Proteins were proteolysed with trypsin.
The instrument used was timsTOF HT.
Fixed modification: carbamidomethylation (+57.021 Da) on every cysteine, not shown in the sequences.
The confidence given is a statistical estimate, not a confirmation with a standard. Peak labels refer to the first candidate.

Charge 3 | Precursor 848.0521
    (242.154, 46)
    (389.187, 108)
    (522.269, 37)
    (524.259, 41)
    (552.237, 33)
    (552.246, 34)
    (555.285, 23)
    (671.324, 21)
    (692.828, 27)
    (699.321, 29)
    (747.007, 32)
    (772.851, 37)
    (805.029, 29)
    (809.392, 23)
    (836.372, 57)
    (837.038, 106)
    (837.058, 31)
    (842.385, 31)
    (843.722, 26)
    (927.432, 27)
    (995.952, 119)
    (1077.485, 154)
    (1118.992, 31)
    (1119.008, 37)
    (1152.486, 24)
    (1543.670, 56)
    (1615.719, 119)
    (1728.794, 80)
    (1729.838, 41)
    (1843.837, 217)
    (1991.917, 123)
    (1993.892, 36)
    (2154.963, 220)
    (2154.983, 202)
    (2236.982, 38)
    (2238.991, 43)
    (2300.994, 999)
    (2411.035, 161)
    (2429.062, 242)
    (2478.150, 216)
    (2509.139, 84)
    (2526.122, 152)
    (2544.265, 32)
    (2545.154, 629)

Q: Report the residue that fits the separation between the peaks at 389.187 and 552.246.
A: Peak-to-peak difference 163.059; matches tyrosine (Y), residue mass 163.063.

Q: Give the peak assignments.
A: y4 = 522.269, y11++ = 692.828, y12++ +C = 772.851, y13 +A = 1615.719, y14 +I = 1728.794, y15 +D = 1843.837, y16++ +F = 995.952, y17++ +Y = 1077.485, y18 +M(ox) = 2300.994, y19 +Q = 2429.062, b2 +LQ = 242.154, b3 +M(ox) = 389.187, b4 +Y = 552.246, b5 +F = 699.321, b7 +DI = 927.432, y19-H2O = 2411.035, a4 = 524.259, a5 = 671.324, precursor-NH3+++ = 842.385

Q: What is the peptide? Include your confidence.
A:
1. LQM(ox)YFDIACEFISDRDSPYR, 0.99

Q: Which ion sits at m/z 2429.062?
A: m/z 2429.062 = y19; the last 19 residues (QMYFDIACEFISDRDSPYR), charge 1+.

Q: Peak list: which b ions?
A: b2, b3, b4, b5 and b7.

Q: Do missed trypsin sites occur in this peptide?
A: The missed-cleavage count is 1, with no cut after R15.